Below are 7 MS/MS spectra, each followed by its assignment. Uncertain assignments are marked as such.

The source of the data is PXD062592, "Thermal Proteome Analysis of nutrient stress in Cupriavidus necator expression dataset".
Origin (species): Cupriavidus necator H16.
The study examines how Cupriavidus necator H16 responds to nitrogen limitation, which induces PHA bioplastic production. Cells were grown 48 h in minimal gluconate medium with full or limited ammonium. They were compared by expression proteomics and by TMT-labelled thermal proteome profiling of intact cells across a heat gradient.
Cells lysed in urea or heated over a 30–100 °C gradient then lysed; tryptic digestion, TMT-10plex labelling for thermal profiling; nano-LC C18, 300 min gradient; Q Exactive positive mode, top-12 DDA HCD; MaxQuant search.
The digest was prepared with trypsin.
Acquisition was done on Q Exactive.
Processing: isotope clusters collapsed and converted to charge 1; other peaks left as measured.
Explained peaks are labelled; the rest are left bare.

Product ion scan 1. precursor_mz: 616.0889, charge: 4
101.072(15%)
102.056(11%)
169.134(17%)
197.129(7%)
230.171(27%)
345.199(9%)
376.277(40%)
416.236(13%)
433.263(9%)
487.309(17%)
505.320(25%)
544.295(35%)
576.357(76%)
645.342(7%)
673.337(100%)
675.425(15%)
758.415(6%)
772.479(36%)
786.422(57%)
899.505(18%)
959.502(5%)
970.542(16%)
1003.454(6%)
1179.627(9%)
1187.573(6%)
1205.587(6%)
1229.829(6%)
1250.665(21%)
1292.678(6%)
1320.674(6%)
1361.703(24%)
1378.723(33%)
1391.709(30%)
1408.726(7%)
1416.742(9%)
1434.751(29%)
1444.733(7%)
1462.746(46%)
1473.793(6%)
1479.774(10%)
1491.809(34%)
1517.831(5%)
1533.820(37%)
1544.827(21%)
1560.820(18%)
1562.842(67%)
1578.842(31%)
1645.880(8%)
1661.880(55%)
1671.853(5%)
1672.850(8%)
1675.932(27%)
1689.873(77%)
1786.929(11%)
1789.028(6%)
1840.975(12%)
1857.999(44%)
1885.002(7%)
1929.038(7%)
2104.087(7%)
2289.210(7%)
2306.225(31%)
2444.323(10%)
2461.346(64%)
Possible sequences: unassigned
Measured neutral mass: 2460.326 Da

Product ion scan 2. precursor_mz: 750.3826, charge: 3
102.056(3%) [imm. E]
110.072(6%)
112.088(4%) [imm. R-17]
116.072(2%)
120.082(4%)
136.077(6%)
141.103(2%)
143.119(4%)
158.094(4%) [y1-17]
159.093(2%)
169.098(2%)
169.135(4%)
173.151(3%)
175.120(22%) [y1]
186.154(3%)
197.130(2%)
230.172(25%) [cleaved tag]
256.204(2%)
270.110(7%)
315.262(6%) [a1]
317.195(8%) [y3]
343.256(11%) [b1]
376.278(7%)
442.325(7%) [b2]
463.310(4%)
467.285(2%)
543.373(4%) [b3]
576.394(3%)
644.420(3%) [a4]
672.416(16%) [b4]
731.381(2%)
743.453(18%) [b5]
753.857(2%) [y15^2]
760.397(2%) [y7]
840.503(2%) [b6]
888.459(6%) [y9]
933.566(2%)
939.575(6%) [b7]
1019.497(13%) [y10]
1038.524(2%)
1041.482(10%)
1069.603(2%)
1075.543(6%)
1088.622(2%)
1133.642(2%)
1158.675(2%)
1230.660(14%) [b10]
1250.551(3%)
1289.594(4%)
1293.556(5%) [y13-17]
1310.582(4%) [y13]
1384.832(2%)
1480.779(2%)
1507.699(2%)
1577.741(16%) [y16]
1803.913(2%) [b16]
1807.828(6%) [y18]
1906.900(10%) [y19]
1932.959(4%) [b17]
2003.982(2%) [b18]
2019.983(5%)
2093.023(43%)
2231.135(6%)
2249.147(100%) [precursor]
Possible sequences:
- (tmt)-LVTEAPVPGDMGASINEAAR + a sodium ion in place of a proton (+21.982 Da) (site open) - 0.90
Organism: Cupriavidus necator
Measured neutral mass: 2248.126 Da

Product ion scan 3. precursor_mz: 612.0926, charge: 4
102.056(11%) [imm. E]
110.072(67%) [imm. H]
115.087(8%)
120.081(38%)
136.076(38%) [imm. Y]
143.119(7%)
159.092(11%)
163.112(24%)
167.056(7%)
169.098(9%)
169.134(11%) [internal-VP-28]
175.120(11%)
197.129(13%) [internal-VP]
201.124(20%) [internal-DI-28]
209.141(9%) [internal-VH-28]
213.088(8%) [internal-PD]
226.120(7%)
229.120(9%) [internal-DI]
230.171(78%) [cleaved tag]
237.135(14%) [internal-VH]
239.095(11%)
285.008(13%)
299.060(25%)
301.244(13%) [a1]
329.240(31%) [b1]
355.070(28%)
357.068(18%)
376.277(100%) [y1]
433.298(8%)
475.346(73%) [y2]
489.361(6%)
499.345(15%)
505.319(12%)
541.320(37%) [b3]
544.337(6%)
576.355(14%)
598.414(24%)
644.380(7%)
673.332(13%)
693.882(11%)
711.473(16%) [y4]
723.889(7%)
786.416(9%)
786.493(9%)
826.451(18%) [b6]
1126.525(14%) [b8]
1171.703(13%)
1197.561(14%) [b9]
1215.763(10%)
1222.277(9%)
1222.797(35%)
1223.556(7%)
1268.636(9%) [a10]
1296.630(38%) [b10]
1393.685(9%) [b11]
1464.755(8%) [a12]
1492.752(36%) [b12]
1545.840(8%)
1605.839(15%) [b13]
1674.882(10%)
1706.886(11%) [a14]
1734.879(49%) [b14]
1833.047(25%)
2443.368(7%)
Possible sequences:
- (tmt)-VPDIGDYDAVPVIEVHVK(tmt) + a sodium ion in place of a proton (+21.982 Da) (site open) - 0.90
Measured neutral mass: 2444.341 Da

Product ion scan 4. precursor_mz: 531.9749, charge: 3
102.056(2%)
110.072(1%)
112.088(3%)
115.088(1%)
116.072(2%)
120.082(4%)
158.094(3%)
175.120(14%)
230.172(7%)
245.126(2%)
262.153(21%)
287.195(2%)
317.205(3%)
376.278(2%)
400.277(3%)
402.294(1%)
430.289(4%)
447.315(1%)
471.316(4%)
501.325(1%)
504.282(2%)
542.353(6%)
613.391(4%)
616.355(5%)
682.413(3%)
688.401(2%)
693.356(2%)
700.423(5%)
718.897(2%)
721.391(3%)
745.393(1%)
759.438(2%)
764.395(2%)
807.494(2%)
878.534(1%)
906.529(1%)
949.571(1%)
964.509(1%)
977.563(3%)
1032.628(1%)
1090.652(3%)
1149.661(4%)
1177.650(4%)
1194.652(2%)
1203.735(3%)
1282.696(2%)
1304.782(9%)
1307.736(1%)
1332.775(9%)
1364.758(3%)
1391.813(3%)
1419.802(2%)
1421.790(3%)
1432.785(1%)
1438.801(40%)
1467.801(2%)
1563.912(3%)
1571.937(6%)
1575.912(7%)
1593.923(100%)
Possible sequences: unknown
Measured neutral mass: 1592.903 Da

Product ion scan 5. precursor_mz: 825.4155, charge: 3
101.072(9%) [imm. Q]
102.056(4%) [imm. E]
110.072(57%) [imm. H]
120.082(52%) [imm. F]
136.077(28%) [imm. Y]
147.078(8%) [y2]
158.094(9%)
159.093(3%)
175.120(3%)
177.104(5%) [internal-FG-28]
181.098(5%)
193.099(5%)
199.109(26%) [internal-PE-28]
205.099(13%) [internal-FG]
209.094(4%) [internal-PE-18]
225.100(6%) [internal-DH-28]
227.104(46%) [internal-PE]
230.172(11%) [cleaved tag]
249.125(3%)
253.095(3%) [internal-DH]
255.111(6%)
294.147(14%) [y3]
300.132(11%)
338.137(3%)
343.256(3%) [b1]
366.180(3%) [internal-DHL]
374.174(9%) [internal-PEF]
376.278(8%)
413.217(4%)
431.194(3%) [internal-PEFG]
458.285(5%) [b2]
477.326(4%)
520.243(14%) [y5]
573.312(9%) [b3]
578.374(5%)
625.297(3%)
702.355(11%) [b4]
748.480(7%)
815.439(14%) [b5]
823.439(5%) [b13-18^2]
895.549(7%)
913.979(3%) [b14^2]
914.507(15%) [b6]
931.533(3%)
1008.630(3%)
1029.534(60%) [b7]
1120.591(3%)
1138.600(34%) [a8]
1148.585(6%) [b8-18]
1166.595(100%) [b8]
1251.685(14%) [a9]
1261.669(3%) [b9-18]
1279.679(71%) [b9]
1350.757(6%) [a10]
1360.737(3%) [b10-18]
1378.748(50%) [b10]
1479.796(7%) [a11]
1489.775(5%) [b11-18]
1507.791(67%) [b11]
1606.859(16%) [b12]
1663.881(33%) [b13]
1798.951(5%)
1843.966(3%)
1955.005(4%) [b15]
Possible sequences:
- (tmt)-LDDELVDHLVEVGYQPEFGA - 0.99
Mods: a TMT 6/10/11-plex tag on the N-terminus
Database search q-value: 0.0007
Organism: Cupriavidus necator
Measured neutral mass: 2473.225 Da

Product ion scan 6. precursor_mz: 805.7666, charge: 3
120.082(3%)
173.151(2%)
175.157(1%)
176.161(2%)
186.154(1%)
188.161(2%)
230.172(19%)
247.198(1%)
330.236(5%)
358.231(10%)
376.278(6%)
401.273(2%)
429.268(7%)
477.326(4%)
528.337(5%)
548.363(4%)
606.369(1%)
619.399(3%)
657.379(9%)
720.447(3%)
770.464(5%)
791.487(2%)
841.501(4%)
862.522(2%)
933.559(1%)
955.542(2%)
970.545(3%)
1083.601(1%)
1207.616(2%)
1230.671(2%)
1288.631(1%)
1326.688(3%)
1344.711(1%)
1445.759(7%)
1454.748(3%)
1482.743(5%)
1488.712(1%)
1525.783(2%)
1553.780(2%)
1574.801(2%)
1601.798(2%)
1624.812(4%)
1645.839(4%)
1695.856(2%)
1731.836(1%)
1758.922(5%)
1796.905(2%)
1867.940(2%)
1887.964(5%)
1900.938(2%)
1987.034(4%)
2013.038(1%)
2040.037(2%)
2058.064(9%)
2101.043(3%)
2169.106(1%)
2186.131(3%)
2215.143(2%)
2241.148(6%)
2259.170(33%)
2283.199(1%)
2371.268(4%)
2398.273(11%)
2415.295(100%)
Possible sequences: unassigned
Measured neutral mass: 2414.278 Da

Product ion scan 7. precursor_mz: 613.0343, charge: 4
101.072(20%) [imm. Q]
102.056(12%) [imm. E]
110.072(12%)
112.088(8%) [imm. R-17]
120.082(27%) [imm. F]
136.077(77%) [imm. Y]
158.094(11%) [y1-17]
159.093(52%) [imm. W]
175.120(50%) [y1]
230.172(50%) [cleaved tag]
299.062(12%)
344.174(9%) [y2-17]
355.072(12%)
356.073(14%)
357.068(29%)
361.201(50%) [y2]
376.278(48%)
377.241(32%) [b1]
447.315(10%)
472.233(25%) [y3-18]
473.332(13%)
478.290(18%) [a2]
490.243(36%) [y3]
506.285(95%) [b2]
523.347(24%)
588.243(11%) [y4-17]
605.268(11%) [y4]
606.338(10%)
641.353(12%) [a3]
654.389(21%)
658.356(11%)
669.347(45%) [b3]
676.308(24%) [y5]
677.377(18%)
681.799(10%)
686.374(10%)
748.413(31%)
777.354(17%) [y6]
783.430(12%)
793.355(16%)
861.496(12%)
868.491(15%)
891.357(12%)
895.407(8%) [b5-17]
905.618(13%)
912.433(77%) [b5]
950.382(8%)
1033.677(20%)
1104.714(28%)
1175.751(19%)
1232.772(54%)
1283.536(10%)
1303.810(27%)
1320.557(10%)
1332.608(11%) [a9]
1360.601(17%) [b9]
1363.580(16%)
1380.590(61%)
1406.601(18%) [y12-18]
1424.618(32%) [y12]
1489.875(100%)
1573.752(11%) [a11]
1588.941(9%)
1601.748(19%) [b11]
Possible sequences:
- (tmt)-FEYQDIPAELQATADEWR + a calcium ion in place of two protons (+37.947 Da) (site open) - 0.90
Organism: Cupriavidus necator
Measured neutral mass: 2448.108 Da